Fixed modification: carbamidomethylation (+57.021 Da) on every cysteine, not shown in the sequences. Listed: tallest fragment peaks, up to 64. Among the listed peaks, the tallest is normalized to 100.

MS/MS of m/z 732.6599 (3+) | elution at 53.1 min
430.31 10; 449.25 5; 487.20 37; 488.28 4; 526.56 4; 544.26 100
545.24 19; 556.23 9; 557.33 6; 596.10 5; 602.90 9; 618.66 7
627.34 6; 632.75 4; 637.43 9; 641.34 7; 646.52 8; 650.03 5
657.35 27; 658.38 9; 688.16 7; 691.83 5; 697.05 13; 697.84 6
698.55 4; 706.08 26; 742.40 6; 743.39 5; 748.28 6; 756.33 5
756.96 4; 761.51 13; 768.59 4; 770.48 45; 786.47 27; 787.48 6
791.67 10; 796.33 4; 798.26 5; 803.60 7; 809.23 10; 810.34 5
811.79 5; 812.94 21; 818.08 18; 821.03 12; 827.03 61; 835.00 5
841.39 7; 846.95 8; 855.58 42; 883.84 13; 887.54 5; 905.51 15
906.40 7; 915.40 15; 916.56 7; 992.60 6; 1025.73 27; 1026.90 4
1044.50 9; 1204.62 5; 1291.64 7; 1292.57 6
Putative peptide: FHTGIWYSCEEELGGPGEK
Confidence: 99%
Alternative assignments: none close
Mods: only the fixed ones
Elemental formula: C98H138N24O32S
Precursor error: -2.3 ppm
Matched intensity: 78%
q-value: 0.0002
Measured neutral mass: 2194.958 Da
Residues the ladder does not order: F1-I5, P16-E18
Assigned peaks: y4 (430.31) | y5 (487.20) | y6 (544.26) | y7 (657.35) | y8 (786.47) | y9 (915.40) | y10 (1044.50) | y11 (1204.62) | y11^2 (602.90) | y12 (1291.64) | y12^2 (646.52) | y14^2 (821.03) | b5 (556.23) | b6 (742.40) | b7 (905.51) | b8 (992.60) | b10^2 (641.34) | b11^2 (706.08) | b12^2 (770.48) | b13^2 (827.03) | b14^2 (855.58) | b15^2 (883.84) | b18^2 (1025.73) | y12-H2O^2 (637.43) | b11-H2O^2 (697.05) | b12-H2O^2 (761.51) | b13-H2O^2 (818.08) | y5 13C (488.28) | y6 13C (545.24) | y7 13C (658.38) | y8 13C (787.48) | b7 13C (906.40) | y9 13C (916.56) | y12 13C (1292.57)

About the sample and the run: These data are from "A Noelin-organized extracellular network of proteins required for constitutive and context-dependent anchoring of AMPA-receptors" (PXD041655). The study covers Mus musculus and Rattus norvegicus. The sample: method: Orbitrap Elite, nanoLC-MS/MS, CID top-10, positive; genotype: wild type; treatment: affinity purification with anti-GluA1-4 antibody mix. Cleavage enzyme: trypsin. Which fragmentation method? CID. Expect fragment mass errors of up to 0.5 m/z.